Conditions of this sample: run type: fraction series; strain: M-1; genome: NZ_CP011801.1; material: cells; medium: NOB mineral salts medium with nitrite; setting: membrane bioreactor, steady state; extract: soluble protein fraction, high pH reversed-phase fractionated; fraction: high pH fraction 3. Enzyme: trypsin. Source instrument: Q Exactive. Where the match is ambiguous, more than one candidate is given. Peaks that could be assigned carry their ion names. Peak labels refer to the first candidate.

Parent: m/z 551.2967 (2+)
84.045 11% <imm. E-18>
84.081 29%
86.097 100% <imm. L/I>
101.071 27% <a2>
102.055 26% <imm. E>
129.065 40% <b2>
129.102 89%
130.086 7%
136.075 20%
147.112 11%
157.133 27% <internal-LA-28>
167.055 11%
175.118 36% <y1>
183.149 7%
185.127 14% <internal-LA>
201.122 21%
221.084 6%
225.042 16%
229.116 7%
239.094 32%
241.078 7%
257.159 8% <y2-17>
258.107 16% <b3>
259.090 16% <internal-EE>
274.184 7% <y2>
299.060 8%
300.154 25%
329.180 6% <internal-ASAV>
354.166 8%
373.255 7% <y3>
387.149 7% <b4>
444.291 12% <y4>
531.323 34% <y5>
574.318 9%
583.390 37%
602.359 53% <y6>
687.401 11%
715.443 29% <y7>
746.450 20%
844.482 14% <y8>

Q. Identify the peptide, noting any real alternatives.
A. GAEELASAVVR
Probability correct: 0.99

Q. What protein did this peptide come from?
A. Formate--tetrahydrofolate ligase (fhs, A0A0K2GHY3), residues 419 to 429.

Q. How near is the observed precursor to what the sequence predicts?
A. The calculated value is m/z 551.2986, and the resulting error is -3.4 ppm.

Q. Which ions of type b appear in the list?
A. b2, b3 and b4.

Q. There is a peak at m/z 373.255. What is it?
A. The peak at m/z 373.255 is assigned to y3, which represents the last 3 residues (VVR), charge 1+.